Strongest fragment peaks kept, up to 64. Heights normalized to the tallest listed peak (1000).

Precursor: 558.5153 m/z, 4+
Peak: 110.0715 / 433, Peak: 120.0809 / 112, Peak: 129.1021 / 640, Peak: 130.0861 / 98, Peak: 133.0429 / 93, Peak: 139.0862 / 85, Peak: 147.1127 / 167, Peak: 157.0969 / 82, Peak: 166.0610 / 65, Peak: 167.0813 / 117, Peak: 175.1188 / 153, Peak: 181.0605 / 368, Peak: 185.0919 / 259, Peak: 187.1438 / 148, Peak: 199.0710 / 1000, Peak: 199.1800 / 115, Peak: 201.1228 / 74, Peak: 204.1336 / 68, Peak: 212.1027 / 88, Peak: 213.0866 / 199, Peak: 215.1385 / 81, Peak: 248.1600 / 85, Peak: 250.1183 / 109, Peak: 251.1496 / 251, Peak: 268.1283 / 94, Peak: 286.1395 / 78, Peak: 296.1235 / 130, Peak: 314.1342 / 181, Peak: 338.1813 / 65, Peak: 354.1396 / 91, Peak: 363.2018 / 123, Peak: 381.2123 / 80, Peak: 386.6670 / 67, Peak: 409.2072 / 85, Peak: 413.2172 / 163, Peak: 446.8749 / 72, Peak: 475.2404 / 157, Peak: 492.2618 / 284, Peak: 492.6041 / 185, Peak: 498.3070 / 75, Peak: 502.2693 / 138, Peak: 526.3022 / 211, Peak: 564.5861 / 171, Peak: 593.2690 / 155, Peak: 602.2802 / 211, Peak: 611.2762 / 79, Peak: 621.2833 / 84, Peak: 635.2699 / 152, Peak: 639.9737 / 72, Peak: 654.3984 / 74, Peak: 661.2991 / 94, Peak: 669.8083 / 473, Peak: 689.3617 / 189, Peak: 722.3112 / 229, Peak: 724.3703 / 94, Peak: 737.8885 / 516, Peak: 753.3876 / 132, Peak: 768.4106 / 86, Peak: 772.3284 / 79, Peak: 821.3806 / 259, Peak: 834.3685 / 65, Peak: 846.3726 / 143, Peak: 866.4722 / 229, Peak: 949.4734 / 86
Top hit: (+26.02)-EGTLITDHPNIQNHC(+57.02)HYR
Confidence: 0.85
Close rivals: other, probability 0.15
Modified residues: an acetaldehyde adduct on the N-terminus and carbamidomethylation on C15; Theoretical neutral mass: 2230.0338 Da; Precursor mass error: -0.8 ppm; From protein: Disintegrin and metalloproteinase domain-containing protein 9 (ADAM9, Q13443); Location: 100-117; Precursor neutral mass: 2230.032 Da; Residues whose order the peaks leave open: E1-G2, T6-H8, N10-N13
Matched peaks: 669.8083 -> y(10)^2+ | 110.0715 -> imm H | 185.0919 -> a(2) | 602.2802 -> y(14)^3+ | 213.0866 -> b(2) | 314.1342 -> b(3) | 564.5861 -> y(13)^3+ | 475.2404 -> y(3) | 175.1188 -> y(1) | 635.2699 -> y(4) | 846.3726 -> y(13)^2+ | 296.1235 -> b(3)-18 | 661.2991 -> y(10)-17^2+ | 133.0429 -> imm C(cam) | 354.1396 -> int TDH | 409.2072 -> b(4)-18 | 621.2833 -> y(9)^2+ | 772.3284 -> y(5) | 286.1395 -> a(3) | 446.8749 -> y(10)^3+ | 639.9737 -> y(15)^3+ | 386.6670 -> y(5)^2+ | 338.1813 -> y(2)

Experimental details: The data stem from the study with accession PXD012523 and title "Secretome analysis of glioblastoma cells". Derived from Homo sapiens. Cleavage enzyme: trypsin. Acquired on Q Exactive with HCD.